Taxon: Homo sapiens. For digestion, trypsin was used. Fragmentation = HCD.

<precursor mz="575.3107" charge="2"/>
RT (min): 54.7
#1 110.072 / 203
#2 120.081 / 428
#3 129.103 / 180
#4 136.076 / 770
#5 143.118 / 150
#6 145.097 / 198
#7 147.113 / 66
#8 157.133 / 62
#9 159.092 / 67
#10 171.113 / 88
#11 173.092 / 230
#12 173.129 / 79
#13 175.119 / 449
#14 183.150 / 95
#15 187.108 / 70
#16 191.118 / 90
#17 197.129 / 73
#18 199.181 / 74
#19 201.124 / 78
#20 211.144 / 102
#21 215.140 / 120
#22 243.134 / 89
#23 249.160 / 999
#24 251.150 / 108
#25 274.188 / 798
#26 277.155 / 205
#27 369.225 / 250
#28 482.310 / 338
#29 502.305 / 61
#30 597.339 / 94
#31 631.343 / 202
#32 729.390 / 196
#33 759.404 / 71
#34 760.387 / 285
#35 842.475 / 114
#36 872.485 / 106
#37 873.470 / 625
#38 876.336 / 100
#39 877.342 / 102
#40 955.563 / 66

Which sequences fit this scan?
YIIEELN[Deamidated]VR - confident

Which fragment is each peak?
136.076 = immonium Y | 175.119 = y1+ | 215.140 = int IE-CO | 243.134 = int IE | 249.160 = a2+ | 274.188 = y2+ | 277.155 = b2+ | 502.305 = y4+ | 631.343 = y5+ | 760.387 = y6+ | 873.470 = y7+

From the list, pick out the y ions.
y1, y2, y4, y5, y6 and y7.

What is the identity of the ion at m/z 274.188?
At m/z 274.188 the ion is y2+, which denotes the last 2 residues (VR), charge 1+.

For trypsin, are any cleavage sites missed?
Zero.